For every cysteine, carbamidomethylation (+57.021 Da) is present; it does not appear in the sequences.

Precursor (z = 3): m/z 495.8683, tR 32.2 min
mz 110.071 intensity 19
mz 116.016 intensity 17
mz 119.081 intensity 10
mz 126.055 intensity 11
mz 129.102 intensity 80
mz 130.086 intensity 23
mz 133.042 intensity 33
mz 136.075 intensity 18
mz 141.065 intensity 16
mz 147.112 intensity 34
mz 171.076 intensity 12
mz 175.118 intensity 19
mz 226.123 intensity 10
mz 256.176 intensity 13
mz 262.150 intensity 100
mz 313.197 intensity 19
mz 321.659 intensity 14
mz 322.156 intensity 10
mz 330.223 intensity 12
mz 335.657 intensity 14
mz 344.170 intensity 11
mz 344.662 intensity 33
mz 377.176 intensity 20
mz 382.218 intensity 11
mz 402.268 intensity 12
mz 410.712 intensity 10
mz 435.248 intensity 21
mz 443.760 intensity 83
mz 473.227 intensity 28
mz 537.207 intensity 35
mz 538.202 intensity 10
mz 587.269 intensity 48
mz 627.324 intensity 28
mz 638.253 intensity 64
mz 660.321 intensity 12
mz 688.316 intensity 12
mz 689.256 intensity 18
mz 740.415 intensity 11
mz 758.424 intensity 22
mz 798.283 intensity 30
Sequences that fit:
* RVGCNTCTCDSR 0.99
Elemental formula: C53H92N22O22S3 | Error: -5.9 ppm | Explained intensity: 48% | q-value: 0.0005 | Taxon: Homo sapiens | Precursor neutral mass: 1484.583 Da | Specificity: one end was not made by the enzyme | Order not shown by the fragments: R1-V2
Fragment annotation:
y1: 175.118
y2: 262.150
y3: 377.176
y4: 537.207
y5: 638.253
y6: 798.283
b2: 256.176
b3: 313.197
b4: 473.227
b5: 587.269
b6: 688.316
b6++: 344.662
b6-H2O++: 335.657
a6: 660.321
immonium C(cam): 133.042

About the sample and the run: The study covers Mycobacterium tuberculosis and Homo sapiens. The digesting enzyme was trypsin. Spectra were recorded on Q Exactive using HCD fragmentation.